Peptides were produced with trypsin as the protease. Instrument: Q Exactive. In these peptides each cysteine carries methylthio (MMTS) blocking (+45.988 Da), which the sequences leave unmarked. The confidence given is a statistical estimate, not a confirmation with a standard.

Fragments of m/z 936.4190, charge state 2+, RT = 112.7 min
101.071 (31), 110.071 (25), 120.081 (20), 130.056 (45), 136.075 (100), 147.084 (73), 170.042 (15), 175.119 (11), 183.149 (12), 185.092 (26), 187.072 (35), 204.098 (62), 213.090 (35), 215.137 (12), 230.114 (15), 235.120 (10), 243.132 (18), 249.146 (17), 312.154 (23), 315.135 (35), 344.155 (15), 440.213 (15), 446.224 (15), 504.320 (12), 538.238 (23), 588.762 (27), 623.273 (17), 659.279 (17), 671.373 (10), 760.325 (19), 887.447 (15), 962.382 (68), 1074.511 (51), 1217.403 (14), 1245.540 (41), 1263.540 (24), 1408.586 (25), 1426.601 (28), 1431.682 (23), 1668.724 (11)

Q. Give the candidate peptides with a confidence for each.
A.
- HAEGTYTSDITSYLEGQ [99%]

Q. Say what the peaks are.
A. 101.071 Imm-Q; 110.071 Imm-H; 136.075 Imm-Y; 187.072 y2-NH3; 204.098 y2; 215.137 int(IT); 243.132 int(LE); 446.224 y4; 538.238 b10²⁺; 588.762 b11²⁺; 623.273 b12-H2O²⁺; 659.279 b6; 760.325 b7; 962.382 b9; 1245.540 b12-H2O; 1263.540 b12; 1408.586 b13-H2O; 1426.601 b13; 1668.724 b15